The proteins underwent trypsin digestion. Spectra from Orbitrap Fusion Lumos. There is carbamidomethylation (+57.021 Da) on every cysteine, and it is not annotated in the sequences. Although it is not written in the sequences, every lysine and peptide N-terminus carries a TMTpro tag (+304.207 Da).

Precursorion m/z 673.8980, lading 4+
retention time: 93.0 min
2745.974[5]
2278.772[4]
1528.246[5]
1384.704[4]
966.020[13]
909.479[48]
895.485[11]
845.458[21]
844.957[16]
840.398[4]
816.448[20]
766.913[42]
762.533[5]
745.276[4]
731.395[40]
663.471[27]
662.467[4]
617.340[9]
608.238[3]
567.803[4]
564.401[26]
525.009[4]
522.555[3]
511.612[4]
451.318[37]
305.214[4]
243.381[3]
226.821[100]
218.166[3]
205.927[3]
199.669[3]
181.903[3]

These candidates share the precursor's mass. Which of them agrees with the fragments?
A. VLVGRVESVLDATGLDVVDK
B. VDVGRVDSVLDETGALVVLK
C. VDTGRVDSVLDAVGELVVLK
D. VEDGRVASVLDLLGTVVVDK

Choice C, VDTGRVDSVLDAVGELVVLK.

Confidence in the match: confident, 99%
Annotation: 305.214 is intact tag; 451.318 is y1; 564.401 is y2; 567.803 is b8(2+); 617.340 is b9(2+); 663.471 is y3; 731.395 is b11(2+); 762.533 is y4; 766.913 is b12(2+); 816.448 is b13(2+); 844.957 is b14(2+); 845.458 is b14(2+) isotope; 909.479 is b15(2+); 966.020 is b16(2+)